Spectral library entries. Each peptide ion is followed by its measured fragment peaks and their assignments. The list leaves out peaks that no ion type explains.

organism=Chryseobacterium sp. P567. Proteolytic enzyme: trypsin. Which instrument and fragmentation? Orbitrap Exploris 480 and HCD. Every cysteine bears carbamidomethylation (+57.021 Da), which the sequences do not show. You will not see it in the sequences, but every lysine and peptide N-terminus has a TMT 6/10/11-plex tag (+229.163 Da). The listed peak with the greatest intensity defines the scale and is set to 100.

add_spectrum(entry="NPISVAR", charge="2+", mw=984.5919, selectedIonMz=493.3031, peakList={811.489: (22, "b6"), 783.494: (3, "a6"), 740.450: (29, "b5"), 722.440: (16, "b5-H2O"), 712.455: (9, "a5"), 642.393: (100, "y6"), 641.382: (62, "b4"), 625.366: (10, "y6-NH3"), 623.371: (28, "b4-H2O"), 613.390: (3, "a4"), 554.350: (23, "b3"), 545.342: (6, "y5"), 526.355: (10, "a3"), 484.791: (20, "prec-NH3 2+"), 484.298: (13, "prec-H2O 2+"), 468.282: (3, "PISVA internal"), 441.266: (10, "b2"), 432.256: (11, "y4"), 415.229: (4, "y4-NH3"), 397.248: (4, "PISV internal"), 345.222: (5, "y3"), 344.213: (86, "b1"), 328.198: (3, "y3-NH3"), 316.218: (27, "a1"), 298.176: (8, "PIS internal"), 280.165: (5, "PIS-H2O internal"), 246.156: (7, "y2"), 230.170: (85, "whole tag"), 229.129: (27, "y2-NH3"), 211.144: (5, "PI internal"), 187.107: (5, "SV internal"), 183.149: (8, "PI-CO internal"), 175.119: (97, "y1"), 171.113: (2, "VA internal"), 159.113: (3, "SV-CO internal"), 158.092: (20, "y1-NH3"), 157.108: (3, "y1-H2O"), 112.087: (8, "immonium R-NH3")})
Assignment confidence: 0.99

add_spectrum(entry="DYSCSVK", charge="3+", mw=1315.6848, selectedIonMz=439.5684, peakList={842.354: (6, "b5"), 824.343: (9, "b5-H2O"), 814.359: (4, "a5"), 755.322: (9, "b4"), 737.312: (1, "b4-H2O"), 727.328: (8, "a4"), 722.410: (2, "y4"), 595.292: (27, "b3"), 577.281: (16, "b3-H2O"), 567.297: (8, "a3"), 562.376: (26, "y3"), 544.367: (1, "y3-H2O"), 508.260: (40, "b2"), 480.265: (10, "a2"), 475.344: (28, "y2"), 376.276: (100, "y1"), 359.249: (2, "y1-NH3"), 345.197: (27, "b1"), 317.202: (1, "a1"), 248.069: (1, "SC internal"), 238.176: (1, "y2 2+"), 230.170: (18, "whole tag"), 220.075: (1, "SC-CO internal"), 187.108: (2, "SV internal"), 159.113: (8, "SV-CO internal"), 136.076: (11, "immonium Y"), 133.043: (21, "immonium C(cam)")})
Assignment confidence: 0.99

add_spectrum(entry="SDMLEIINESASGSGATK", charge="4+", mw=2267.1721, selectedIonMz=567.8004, peakList={1032.570: (8, "b7 isotope"), 1031.562: (8, "b7"), 995.538: (4, "y9 isotope"), 994.542: (4, "y9"), 976.523: (3, "y9-H2O"), 918.478: (37, "b6"), 907.500: (5, "y8"), 900.467: (2, "b6-H2O"), 890.489: (7, "a6"), 889.490: (4, "y8-H2O"), 836.466: (13, "y7"), 818.456: (9, "y7-H2O"), 805.395: (100, "b5"), 777.398: (9, "a5"), 749.435: (13, "y6"), 731.422: (9, "y6-H2O"), 692.415: (9, "y5"), 676.353: (35, "b4"), 674.405: (6, "y5-H2O"), 648.359: (6, "a4"), 605.382: (25, "y4"), 587.371: (11, "y4-H2O"), 563.269: (40, "b3"), 548.361: (14, "y3"), 535.274: (4, "a3"), 530.350: (6, "y3-H2O"), 477.323: (64, "y2"), 459.313: (3, "y2-H2O"), 432.229: (24, "b2"), 410.234: (3, "y7-H2O 2+ isotope"), 409.731: (3, "y7-H2O 2+"), 402.163: (3, "NESA internal"), 376.276: (66, "y1"), 357.177: (4, "INE internal"), 337.705: (4, "y5-H2O 2+"), 331.124: (5, "NES internal"), 313.114: (13, "NES-H2O internal"), 294.189: (8, "y4-H2O 2+"), 265.678: (5, "y3-H2O 2+"), 246.108: (3, "SAS internal"), 244.093: (23, "NE internal"), 243.134: (2, "LE internal"), 239.165: (8, "y2 2+"), 230.170: (19, "whole tag"), 228.134: (10, "IN internal"), 226.082: (10, "NE-H2O internal"), 216.098: (11, "ASG internal"), 215.139: (3, "LE-CO internal"), 198.087: (3, "ASG-H2O internal"), 159.077: (5, "SA internal"), 145.061: (8, "SG internal")})
Assignment confidence: 0.99

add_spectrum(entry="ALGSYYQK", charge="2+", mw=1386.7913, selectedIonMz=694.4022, peakList={1087.597: (36, "y7"), 1070.578: (1, "y7-NH3"), 1069.594: (1, "y7-H2O"), 1012.529: (20, "b7"), 984.533: (5, "a7"), 974.513: (44, "y6"), 917.492: (11, "y5"), 884.469: (24, "b6"), 856.475: (7, "a6"), 830.460: (14, "y4"), 721.407: (28, "b5"), 703.397: (5, "b5-H2O"), 685.891: (9, "prec-NH3 2+"), 685.398: (7, "prec-H2O 2+"), 667.397: (28, "y3"), 558.345: (24, "b4"), 540.332: (2, "b4-H2O"), 530.350: (7, "a4"), 504.334: (26, "y2"), 487.306: (4, "y2-NH3"), 486.324: (2, "y2-H2O"), 471.312: (17, "b3"), 414.291: (29, "b2"), 386.296: (12, "a2"), 376.276: (32, "y1"), 359.250: (1, "y1-NH3"), 308.124: (1, "GSY internal"), 301.207: (56, "b1"), 292.129: (2, "YQ internal"), 273.212: (26, "a1"), 258.144: (1, "LGS internal"), 230.170: (100, "whole tag"), 136.076: (7, "immonium Y")})
Assignment confidence: 0.99

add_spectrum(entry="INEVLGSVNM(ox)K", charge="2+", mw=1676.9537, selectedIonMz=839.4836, peakList={1335.707: (2, "y10"), 1271.711: (6, "y10-CH4SO"), 1155.655: (2, "b9"), 1127.660: (2, "a9"), 1041.614: (2, "b8"), 1028.626: (3, "y8-CH4SO"), 1023.600: (2, "b8-H2O"), 1013.615: (1, "a8"), 993.560: (2, "y7"), 942.546: (4, "b7"), 929.559: (6, "y7-CH4SO"), 880.476: (2, "y6"), 855.513: (4, "b6"), 830.964: (1, "prec-NH3 2+"), 816.477: (9, "y6-CH4SO"), 807.483: (100, "prec-CH4SO 2+"), 798.488: (8, "b5"), 759.456: (3, "y5-CH4SO"), 685.408: (9, "b4"), 672.424: (1, "y4-CH4SO"), 657.414: (3, "a4"), 586.339: (10, "b3"), 573.357: (5, "y3-CH4SO"), 558.344: (3, "a3"), 523.311: (1, "y2"), 459.313: (3, "y2-CH4SO"), 457.297: (3, "b2"), 376.276: (20, "y1"), 343.254: (7, "b1"), 315.260: (5, "a1"), 230.170: (35, "whole tag")})
Assignment confidence: 0.99